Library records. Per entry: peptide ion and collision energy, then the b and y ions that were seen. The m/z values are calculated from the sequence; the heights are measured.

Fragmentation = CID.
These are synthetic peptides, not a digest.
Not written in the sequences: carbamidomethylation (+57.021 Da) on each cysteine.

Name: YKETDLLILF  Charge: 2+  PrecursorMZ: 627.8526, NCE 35
279.170,380 "y2";
292.166,50 "b2";
392.254,80 "y3";
421.208,30 "b3";
432.229,20 "b7(2+)";
488.771,200 "b8(2+)";
505.338,90 "y4";
522.256,50 "b4";
545.313,659 "b9(2+)";
618.422,80 "y5";
637.283,50 "b5";
733.449,20 "y6";
750.367,180 "b6";
863.451,340 "b7";
963.540,30 "y8";
976.535,999 "b8";
1089.619,280 "b9"

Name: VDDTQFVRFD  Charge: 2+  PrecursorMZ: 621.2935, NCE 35
215.103,30 "b2";
281.113,180 "y2";
330.130,40 "b3";
431.177,90 "b4";
437.214,999 "y3";
481.241,200 "b8(2+)";
514.246,20 "y8(2+)";
536.283,330 "y4";
554.775,230 "b9(2+)";
559.236,160 "b5";
683.351,460 "y5";
706.304,170 "b6";
805.373,390 "b7";
811.410,150 "y6";
912.457,80 "y7";
961.474,450 "b8";
1027.484,130 "y8";
1142.511,30 "y9"

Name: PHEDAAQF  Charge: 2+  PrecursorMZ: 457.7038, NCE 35
166.086,500 "y1";
235.119,60 "b2";
294.145,150 "y2";
311.135,110 "b6(2+)";
364.162,20 "b3";
365.182,160 "y3";
375.164,869 "b7(2+)";
409.177,210 "y7(2+)";
436.219,70 "y4";
479.188,40 "b4";
550.226,140 "b5";
551.246,50 "y5";
621.263,440 "b6";
680.289,20 "y6";
749.321,999 "b7"

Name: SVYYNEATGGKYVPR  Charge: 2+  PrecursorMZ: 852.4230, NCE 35
272.172,170 "y2";
350.171,60 "b3";
371.240,110 "y3";
474.767,20 "y9(2+)";
513.234,20 "b4";
534.303,230 "y4";
539.288,30 "y10(2+)";
596.309,140 "y11(2+)";
627.277,10 "b5";
662.398,70 "y5";
677.841,390 "y12(2+)";
719.420,150 "y6";
756.320,60 "b6";
759.373,999 "y13(2+)";
776.441,509 "y7";
808.907,60 "y14(2+)";
827.357,20 "b7";
877.489,529 "y8";
928.405,20 "b8";
948.526,579 "y9";
985.426,20 "b9";
1042.448,20 "b10";
1077.569,290 "y10";
1170.543,30 "b11";
1191.612,380 "y11";
1333.606,120 "b12";
1354.675,150 "y12";
1432.674,250 "b13";
1517.738,70 "y13";
1529.727,10 "b14"

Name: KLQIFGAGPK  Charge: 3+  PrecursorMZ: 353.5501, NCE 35
121.597,20 "b2(2+)";
147.113,50 "y1";
185.626,20 "b3(2+)";
186.616,30 "y4(2+)";
215.126,100 "y5(2+)";
242.186,60 "b2";
244.166,20 "y2";
288.661,230 "y6(2+)";
301.187,230 "y3";
315.702,400 "b5(2+)";
344.213,260 "b6(2+)";
345.203,120 "y7(2+)";
370.245,180 "b3";
372.224,80 "y4";
379.732,140 "b7(2+)";
408.242,30 "b8(2+)";
409.232,10 "y8(2+)";
429.246,999 "y5";
456.769,20 "b9(2+)";
465.774,50 "y9(2+)";
483.329,609 "b4";
576.314,210 "y6";
630.397,60 "b5";
687.419,30 "b6"

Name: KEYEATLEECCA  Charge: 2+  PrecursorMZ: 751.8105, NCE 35
250.086,170 "y2";
258.145,30 "b2";
410.116,330 "y3";
418.213,40 "b7(2+)";
421.208,80 "b3";
539.159,290 "y4";
547.256,50 "b9(2+)";
550.251,180 "b4";
621.288,470 "b5";
627.271,90 "b10(2+)";
668.201,470 "y5";
707.287,310 "b11(2+)";
722.336,460 "b6";
781.286,430 "y6";
835.420,999 "b7";
882.333,470 "y7";
953.370,270 "y8";
964.462,839 "b8";
1082.413,110 "y9";
1093.505,450 "b9";
1245.476,50 "y10";
1253.535,350 "b10"